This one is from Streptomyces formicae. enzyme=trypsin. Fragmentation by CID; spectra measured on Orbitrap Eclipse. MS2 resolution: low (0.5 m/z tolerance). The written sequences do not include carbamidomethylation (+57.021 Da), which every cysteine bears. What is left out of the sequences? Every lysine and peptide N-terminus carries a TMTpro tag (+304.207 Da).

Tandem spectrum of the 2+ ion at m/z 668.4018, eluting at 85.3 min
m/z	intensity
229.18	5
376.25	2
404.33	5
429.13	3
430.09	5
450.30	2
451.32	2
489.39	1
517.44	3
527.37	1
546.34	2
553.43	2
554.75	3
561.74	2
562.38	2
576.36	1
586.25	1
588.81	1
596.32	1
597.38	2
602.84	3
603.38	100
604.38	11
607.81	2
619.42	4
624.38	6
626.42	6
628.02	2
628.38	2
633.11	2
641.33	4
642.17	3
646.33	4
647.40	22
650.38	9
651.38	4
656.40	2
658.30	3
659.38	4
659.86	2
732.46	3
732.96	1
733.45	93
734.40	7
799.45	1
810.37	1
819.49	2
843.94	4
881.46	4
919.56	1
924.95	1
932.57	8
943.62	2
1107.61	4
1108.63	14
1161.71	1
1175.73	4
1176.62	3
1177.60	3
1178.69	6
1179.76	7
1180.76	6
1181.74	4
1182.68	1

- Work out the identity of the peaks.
  229.18 [y2-NH3], 404.33 [b1], 517.44 [b2], 603.38 [y5], 604.38 [y5 M+1], 659.38 [precursor-H2O 2+], 733.45 [b4], 734.40 [b4 M+1], 932.57 [y8], 943.62 [b6]

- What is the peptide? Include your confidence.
    VLTDPLFAR, 98%

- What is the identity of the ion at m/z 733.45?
  m/z 733.45 is b4: the first 4 residues (VLTD), charge 1+.

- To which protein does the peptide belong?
  Outer membrane protein romA (KY5_6870c, A0A291QJZ2), residues 22 to 30.

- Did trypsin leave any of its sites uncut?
  Zero missed sites.